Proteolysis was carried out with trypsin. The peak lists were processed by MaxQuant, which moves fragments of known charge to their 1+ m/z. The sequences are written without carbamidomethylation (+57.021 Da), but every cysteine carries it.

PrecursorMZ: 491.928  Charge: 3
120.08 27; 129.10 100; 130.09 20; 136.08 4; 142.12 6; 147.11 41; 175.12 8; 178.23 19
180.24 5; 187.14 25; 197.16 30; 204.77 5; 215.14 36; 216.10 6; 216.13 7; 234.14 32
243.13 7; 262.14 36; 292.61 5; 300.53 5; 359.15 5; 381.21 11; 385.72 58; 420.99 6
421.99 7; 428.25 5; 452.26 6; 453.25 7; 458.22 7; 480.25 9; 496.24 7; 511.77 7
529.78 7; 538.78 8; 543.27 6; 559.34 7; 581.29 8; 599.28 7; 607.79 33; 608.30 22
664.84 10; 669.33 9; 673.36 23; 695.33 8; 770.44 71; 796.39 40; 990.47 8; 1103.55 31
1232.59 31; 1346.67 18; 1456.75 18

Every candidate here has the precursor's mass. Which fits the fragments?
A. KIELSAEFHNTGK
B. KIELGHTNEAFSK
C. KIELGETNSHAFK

Result: B, KIELGHTNEAFSK.

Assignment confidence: 99%
Fragment annotation: 120.08 (F immonium); 129.10 (y1-18); 130.09 (y1-17); 147.11 (y1); 216.13 (y2-18); 234.14 (y2); 381.21 (y3); 452.26 (y4); 458.22 (y8-18^2+); 511.77 (b9^2+); 538.78 (b10-17^2+); 543.27 (y10-18^2+); 581.29 (y5); 607.79 (y11-18^2+); 695.33 (y6); 796.39 (y7); 990.47 (y9); 1103.55 (y10); 1232.59 (y11)